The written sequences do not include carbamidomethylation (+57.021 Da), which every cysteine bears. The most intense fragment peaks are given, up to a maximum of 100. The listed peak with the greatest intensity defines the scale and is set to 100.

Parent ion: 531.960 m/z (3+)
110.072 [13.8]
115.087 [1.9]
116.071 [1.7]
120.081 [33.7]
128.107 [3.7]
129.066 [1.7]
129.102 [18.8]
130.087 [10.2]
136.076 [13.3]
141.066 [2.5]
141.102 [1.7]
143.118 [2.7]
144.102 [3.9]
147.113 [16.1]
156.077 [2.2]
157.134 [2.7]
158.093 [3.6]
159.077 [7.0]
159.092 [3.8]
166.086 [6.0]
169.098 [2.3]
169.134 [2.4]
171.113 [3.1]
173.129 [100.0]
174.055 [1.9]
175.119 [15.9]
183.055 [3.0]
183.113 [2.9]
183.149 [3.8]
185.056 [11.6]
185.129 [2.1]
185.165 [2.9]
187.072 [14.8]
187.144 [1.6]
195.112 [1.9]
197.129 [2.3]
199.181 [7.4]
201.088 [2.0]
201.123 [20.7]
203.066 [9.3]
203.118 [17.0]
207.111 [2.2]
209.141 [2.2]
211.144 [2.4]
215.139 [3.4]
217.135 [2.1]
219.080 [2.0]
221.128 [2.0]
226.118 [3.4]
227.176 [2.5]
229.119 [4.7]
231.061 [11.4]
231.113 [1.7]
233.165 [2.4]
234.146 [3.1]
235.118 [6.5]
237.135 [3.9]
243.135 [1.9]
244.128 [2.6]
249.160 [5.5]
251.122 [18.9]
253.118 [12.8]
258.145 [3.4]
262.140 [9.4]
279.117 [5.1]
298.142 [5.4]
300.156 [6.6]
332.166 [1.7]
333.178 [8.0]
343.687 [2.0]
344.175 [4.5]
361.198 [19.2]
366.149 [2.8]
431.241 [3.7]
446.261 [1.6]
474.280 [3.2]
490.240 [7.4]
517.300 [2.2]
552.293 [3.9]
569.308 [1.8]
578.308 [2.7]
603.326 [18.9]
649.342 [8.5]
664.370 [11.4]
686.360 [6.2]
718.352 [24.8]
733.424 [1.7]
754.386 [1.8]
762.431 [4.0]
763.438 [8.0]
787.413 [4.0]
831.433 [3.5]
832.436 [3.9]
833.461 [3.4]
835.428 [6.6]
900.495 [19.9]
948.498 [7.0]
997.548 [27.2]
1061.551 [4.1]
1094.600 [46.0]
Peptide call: SLGELPPHVFAIADK
Confidence: 99%
Chemical formula: C74H116N18O21
Monoisotopic mass: 1592.8562 Da
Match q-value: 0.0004
Source protein: Myosin heavy chain 95F isoform X1 (LOC118268178, A0A9R0D2Z9)
Taxon: Spodoptera frugiperda
Peak assignments:
m/z 110.072: imm. H
m/z 120.081: imm. F
m/z 129.102: y1-H2O
m/z 130.087: y1-NH3
m/z 143.118: int. LG-CO
m/z 147.113: y1
m/z 157.134: int. AI-CO
m/z 159.077: int. GE-CO
m/z 171.113: int. LG
m/z 173.129: a2
m/z 183.113: b2-H2O
m/z 183.149: int. LP-CO
m/z 185.129: int. AI
m/z 187.072: int. GE
m/z 195.112: int. PP
m/z 201.123: b2
m/z 209.141: int. HV-CO
m/z 211.144: int. LP
m/z 215.139: int. EL-CO
m/z 235.118: int. PH
m/z 237.135: int. HV
m/z 243.135: int. EL
m/z 244.128: y2-H2O
m/z 258.145: b3
m/z 262.140: y2
m/z 300.156: int. LGE
m/z 333.178: y3
m/z 431.241: int. PPHV
m/z 446.261: y4
m/z 517.300: y5
m/z 552.293: int. PHVFA
m/z 578.308: int. PPHVF
m/z 649.342: int. PPHVFA
m/z 664.370: y6
m/z 763.438: y7
m/z 831.433: b8
m/z 900.495: y8
m/z 997.548: y9
m/z 1094.600: y10

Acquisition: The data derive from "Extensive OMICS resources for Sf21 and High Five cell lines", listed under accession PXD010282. Organisms in this study: Spodoptera frugiperda and Trichoplusia ni. Recorded for this sample: strain: Sf21; material: cells; extract: tryptic peptides, high pH reversed-phase prefractionated; method: MaxQuant Andromeda peak list, HCD FTMS. Protease: trypsin. Charge deconvolution was applied to those fragments whose charge was readable.